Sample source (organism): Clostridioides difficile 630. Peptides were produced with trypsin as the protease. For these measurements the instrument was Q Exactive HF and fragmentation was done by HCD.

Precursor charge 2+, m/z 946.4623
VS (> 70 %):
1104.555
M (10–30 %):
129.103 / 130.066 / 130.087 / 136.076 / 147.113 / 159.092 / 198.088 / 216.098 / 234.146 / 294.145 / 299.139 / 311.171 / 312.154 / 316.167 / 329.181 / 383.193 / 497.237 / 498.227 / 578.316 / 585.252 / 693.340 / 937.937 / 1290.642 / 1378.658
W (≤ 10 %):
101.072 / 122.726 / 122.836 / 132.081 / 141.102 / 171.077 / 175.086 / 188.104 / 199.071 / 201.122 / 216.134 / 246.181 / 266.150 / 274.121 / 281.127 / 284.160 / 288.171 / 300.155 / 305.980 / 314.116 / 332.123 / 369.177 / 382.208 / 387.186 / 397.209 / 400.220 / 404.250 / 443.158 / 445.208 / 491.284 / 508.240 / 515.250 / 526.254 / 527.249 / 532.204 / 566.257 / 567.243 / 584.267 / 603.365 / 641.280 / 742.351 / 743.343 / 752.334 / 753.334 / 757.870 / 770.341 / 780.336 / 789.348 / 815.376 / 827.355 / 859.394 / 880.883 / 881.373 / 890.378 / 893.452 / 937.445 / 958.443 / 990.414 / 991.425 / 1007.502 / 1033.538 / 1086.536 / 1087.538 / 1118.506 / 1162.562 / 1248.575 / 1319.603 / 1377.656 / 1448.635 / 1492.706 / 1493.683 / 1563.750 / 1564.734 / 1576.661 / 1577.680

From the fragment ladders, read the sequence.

Precursor record: m/z 946.4623 | charge 2+ | neutral mass 1890.910 Da.

y series read C-terminus first; origin at water plus a proton (19.018):
y1 147.113: +128.095 = K
y2 246.181: +99.068 = V
y4 404.250: +158.069 = a gap that could be A + S, or G + T
y5 491.284: +87.034 = S
y6 578.316: +87.032 = S
y7 693.340: +115.024 = D
y9 893.452: +200.112 = a gap that could be L/I + S, or T + V
y10 1007.502: +114.050 = N
y11 1104.555: +97.053 = P
y12 1290.642: +186.087 = W
y13 1377.656: +87.014 = S
Beyond the last y ion, up to the whole peptide (MH+): 514.26 = a gap that this step does not resolve

Reading the b ions from the N-terminus, with a proton (1.007) as the start:
b2 216.098: +215.091 = a gap that could be N + T, or Q + S
b3 329.181: +113.083 = L/I
b4 400.220: +71.039 = A
b5 515.250: +115.030 = D

That gives [gap 215.091]LADSWPN[gap 200.112]DSS[gap 158.069]VK; these steps do not settle the rest. L stands for leucine or isoleucine, which have the same mass.

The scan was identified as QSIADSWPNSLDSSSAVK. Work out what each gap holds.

215.091: QS, 215.091 by calculation
200.112: SL, 200.116 by calculation
158.069: SA, 158.069 by calculation
The peptide's calculated mass is 1890.896 Da.

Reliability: probable, 90%
Annotation: y11 = 1104.555 | b3-H2O = 311.171 | y1-H2O = 129.103 | y1 = 147.113 | b2-H2O = 198.088 | y6 = 578.316 | b2 = 216.098 | b3-NH3 = 312.154 | b3 = 329.181 | prec-NH3++ = 937.937 | b4-NH3 = 383.193 | W immonium = 159.092 | y13 isotope = 1378.658 | b5-H2O = 497.237 | y12 = 1290.642 | b6-NH3 = 585.252 | y7 = 693.340 | y1-NH3 = 130.087 | b5-NH3 = 498.227 | int PNSLD = 527.249 | y13 = 1377.656 | prec-H2O++ = 937.445 | y11-NH3 = 1087.538 | b4-H2O = 382.208 | y9 = 893.452 | b6-H2O = 584.267 | y10 = 1007.502 | b7-H2O = 770.341 | y2 = 246.181 | y11-H2O = 1086.536 | y15 = 1563.750 | a1 = 101.072 | a2 = 188.104 | y5 = 491.284 | int SIAD = 387.186 | int IAD = 300.155 | y4 = 404.250 | int SI = 201.122 | y14 = 1492.706 | b2-NH3 = 199.071 | b4 = 400.220 | int SW = 274.121 | b5 = 515.250